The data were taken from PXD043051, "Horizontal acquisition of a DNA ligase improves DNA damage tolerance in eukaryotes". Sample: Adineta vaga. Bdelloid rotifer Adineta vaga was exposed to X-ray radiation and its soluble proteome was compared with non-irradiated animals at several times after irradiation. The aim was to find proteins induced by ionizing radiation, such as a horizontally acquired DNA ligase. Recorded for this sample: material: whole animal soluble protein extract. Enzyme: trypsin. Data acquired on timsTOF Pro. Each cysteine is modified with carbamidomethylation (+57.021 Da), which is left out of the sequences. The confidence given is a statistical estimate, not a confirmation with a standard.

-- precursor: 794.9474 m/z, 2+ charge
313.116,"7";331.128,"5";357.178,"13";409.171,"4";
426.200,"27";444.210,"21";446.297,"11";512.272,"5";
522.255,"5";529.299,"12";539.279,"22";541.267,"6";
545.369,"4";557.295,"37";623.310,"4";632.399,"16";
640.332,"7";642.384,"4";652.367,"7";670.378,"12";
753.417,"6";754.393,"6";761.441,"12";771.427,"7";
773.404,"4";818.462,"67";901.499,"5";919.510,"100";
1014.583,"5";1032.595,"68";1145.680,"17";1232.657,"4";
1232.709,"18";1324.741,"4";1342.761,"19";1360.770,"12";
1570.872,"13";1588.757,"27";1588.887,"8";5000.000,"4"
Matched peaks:
internal DQS-H2O: 313.116
internal DQS: 331.128
b3: 357.178
b4-H2O: 426.200
b4: 444.210
y4: 446.297
a5: 529.299
b5-H2O: 539.279
y5: 545.369
b5: 557.295
y6: 632.399
a6: 642.384
b6-H2O: 652.367
b6: 670.378
b7-H2O: 753.417
b7-NH3: 754.393
y7: 761.441
b7: 771.427
y8: 818.462
y9-H2O: 901.499
y9: 919.510
y10-H2O: 1014.583
y10: 1032.595
y11: 1145.680
y12: 1232.709
y13-H2O: 1342.761
y13: 1360.770
prec: 1588.887
Top candidate: IDQSLLTGESVSVIK
Estimated probability: 0.99
PTMs: none; Molecular formula: C69H121N17O25; Precursor error: +5.2 ppm; Explained intensity: 86%; Bonds covered: 10 of 14; Measured neutral mass: 1587.880 Da